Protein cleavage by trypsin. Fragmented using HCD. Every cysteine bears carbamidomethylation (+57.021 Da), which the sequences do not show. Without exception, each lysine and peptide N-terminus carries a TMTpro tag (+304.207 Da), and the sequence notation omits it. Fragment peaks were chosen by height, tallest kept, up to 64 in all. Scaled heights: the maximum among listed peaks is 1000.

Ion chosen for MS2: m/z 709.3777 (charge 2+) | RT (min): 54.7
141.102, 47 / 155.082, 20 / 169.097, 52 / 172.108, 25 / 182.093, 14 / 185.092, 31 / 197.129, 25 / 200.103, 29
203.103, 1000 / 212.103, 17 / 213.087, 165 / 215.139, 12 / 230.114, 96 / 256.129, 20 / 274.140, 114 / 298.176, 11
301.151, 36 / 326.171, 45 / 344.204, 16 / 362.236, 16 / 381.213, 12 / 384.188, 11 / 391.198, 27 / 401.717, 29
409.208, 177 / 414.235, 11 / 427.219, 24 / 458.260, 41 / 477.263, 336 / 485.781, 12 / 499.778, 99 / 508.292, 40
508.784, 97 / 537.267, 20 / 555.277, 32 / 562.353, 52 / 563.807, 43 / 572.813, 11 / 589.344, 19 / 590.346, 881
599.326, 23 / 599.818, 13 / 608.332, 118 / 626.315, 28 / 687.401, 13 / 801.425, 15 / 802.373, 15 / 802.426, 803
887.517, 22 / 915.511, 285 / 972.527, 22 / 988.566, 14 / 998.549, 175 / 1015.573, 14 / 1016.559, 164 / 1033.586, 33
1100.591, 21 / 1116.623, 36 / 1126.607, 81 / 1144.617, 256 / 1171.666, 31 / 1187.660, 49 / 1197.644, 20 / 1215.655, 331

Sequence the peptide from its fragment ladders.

The neutral mass calculated from the precursor m/z 709.3777 and charge 2+ is 1416.741 Da.

In the b series, reading runs from the N-terminus and begins at a proton (1.007):
b1 362.236: +361.229 = G with the terminal +304.21
b2 477.263: +115.027 = D
b3 590.346: +113.083 = L/I
b4 687.401: +97.055 = P
b5 802.426: +115.025 = D
b6 915.511: +113.085 = L/I
b7 1016.559: +101.048 = T
b8 1144.617: +128.058 = Q
b9 1215.655: +71.038 = A
Step from the last b ion to MH+ less water: 184.08 = possibly P + S (order not shown)

Sequence with mass gaps: GDLPDLTQA{184.08}. L stands for leucine or isoleucine, which have the same mass.

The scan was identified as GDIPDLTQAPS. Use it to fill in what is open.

- PS: calculated 184.085, observed 184.08
The peptide's calculated mass is 1416.742 Da.

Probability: 99%
Peaks accounted for:
141.102  AP-CO internal
169.097  AP internal
172.108  QA-CO internal
185.092  y2-H2O
197.129  LT-H2O internal
200.103  QA internal
203.103  y2
212.103  TQ-H2O internal
213.087  PD internal
215.139  LT internal
230.114  TQ internal
256.129  y3-H2O
274.140  y3
301.151  TQA internal
326.171  DIP internal
362.236  b1
384.188  y4-H2O
414.235  LTQA internal
427.219  PDLT internal
477.263  b2
555.277  PDLTQ internal
562.353  a3
590.346  b3
626.315  PDLTQA internal
687.401  b4
802.426  b5
887.517  a6
915.511  b6
988.566  a7
998.549  b7-H2O
1016.559  b7
1116.623  a8
1126.607  b8-H2O
1144.617  b8
1187.660  a9
1197.644  b9-H2O
1215.655  b9